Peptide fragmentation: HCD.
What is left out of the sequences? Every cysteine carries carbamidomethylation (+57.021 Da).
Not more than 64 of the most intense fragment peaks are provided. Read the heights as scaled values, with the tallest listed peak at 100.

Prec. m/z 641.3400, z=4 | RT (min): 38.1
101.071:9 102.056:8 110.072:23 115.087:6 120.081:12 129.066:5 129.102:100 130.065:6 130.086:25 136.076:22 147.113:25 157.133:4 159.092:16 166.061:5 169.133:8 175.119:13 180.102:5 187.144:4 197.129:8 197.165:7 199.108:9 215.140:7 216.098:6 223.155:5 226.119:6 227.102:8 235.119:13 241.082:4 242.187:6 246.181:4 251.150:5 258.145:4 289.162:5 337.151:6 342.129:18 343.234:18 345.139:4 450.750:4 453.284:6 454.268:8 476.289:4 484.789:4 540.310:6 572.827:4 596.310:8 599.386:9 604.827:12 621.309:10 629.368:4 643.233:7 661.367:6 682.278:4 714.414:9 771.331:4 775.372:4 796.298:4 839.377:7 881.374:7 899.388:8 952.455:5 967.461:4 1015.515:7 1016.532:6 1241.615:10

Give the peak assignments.
147.113 y1; 246.181 y2; 343.234 y3; 599.386 y5; 714.414 y6; 450.750 y7++; 1015.515 y8; 1241.615 y10; 621.309 y10++; 242.187 b2; 540.310 b9++; 604.827 b10++; 661.367 b11++; 129.102 y1-H2O; 130.086 y1-NH3; 453.284 y4-H2O; 454.268 y4-NH3; 596.310 b10-NH3++; 342.129 internal PED; 345.139 internal SQE; 643.233 internal PEDWD; 771.331 internal PEDWDK; 101.071 Imm-Q; 102.056 Imm-E; 110.072 Imm-H; 159.092 Imm-W

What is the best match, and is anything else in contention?
KIKPHLM[Oxidation]SQELPEDWDKQPVK [high, 99%]

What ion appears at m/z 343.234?
m/z: 343.234 | Ion: y3 | Description: the last 3 residues (PVK), charge 1+

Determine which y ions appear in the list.
y1, y2, y3, y5, y6, y7, y8 and y10.